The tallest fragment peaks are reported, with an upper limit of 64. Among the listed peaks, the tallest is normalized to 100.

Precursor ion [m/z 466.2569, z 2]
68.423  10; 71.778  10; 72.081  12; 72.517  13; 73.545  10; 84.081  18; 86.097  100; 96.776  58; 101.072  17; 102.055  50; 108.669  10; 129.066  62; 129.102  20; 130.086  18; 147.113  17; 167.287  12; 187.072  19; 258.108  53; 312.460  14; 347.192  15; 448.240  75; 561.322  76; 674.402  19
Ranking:
1. AGELITAEK: 0.99
Mods: none
Elemental formula: C40H70N10O15
Theoretical neutral mass: 930.5022 Da
Precursor mass error: -3.2 ppm
Intensity explained: 79%
Bonds covered: 6 of 8
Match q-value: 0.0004
Source protein: Uncharacterized zinc protease YmfH (ymfH, O31766)
Location: 347-355
Taxon: Bacillus subtilis
Neutral mass: 930.499 Da
Peak assignments:
68.423  10 = ?; 71.778  10 = ?; 72.081  12 = ?; 72.517  13 = ?; 73.545  10 = ?; 84.081  18 = immonium K-NH3; 86.097  100 = immonium L/I; 96.776  58 = ?; 101.072  17 = a2; 102.055  50 = immonium E; 108.669  10 = ?; 129.066  62 = b2; 129.102  20 = y1-H2O; 130.086  18 = y1-NH3; 147.113  17 = y1; 167.287  12 = ?; 187.072  19 = internal GE; 258.108  53 = b3; 312.460  14 = ?; 347.192  15 = y3; 448.240  75 = y4; 561.322  76 = y5; 674.402  19 = y6

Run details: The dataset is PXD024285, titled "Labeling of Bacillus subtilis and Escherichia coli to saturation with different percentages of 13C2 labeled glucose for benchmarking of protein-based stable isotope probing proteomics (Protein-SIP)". Species in the dataset: Escherichia coli and Bacillus subtilis subsp. subtilis 6051-HGW. Conditions of this sample: strain: ATCC 6051; material: cells; medium: Bacillus minimal medium with glucose; treatment: glucose-2-13C labeling; dose: 0% 13C2 glucose (natural abundance). Proteins were proteolysed with trypsin. Fragmentation was carried out by HCD, with Q Exactive Plus as the instrument.